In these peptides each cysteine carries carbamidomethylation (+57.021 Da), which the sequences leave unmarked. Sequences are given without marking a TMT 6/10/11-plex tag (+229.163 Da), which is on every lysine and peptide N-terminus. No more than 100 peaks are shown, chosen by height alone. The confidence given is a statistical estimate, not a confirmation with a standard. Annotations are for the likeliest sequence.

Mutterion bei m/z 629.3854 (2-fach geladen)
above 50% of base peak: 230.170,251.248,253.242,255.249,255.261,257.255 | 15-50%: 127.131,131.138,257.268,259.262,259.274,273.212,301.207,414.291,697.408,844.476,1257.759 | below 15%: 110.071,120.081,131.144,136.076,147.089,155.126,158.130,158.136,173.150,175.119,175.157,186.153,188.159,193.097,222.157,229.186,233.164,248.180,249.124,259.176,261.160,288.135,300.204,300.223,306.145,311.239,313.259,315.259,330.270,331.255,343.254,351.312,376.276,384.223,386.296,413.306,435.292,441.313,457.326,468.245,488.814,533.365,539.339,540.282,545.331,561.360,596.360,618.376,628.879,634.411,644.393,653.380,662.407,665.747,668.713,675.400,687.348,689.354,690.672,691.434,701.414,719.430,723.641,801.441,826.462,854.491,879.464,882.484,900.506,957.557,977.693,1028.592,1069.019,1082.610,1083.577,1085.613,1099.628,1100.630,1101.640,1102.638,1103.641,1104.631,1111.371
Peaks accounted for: 376.276 y1 +K | 539.339 y2 +Y | 596.360 y3 +G | 697.408 y4 +T | 844.476 y5 +F | 957.557 y6 +I | 301.207 b1 +A | 414.291 b2 +I | 561.360 b3 +F | 662.407 b4 +T | 719.430 b5 +G | 882.484 b6 +Y | 826.462 y5-H2O | 644.393 b4-H2O | 701.414 b5-H2O | 273.212 a1 | 386.296 a2 | 533.365 a3 | 634.411 a4 | 691.434 a5 | 854.491 a6 | 1257.759 prec | 288.135 FTG-H2O internal | 306.145 FTG internal | 120.081 immonium F | 136.076 immonium Y | 230.170 tag ion | 127.131 reporter ion | 131.138 reporter ion | 131.144 reporter ion
Best match: AIFTGYK
Probability correct: 99%
Calculated mass: 1256.7535 Da; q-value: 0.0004; Source protein: Large ribosomal subunit protein eL33 (A0A3Q2G7M4); Residues: 9-15; Neutral mass: 1256.756 Da; Residues whose order the peaks leave open: none

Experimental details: Species: Cyprinodon variegatus. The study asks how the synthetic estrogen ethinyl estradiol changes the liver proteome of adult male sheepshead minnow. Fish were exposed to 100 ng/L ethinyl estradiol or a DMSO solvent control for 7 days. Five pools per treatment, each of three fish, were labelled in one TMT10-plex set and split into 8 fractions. Sample conditions: run type: fraction series; material: liver; sex: male; TMT mix: 5 ethinyl estradiol 100 ng/L pools and 5 solvent control (DMSO) pools; time: 7 days exposure. Protein cleavage by trypsin. MS/MS acquired on LTQ Orbitrap Elite.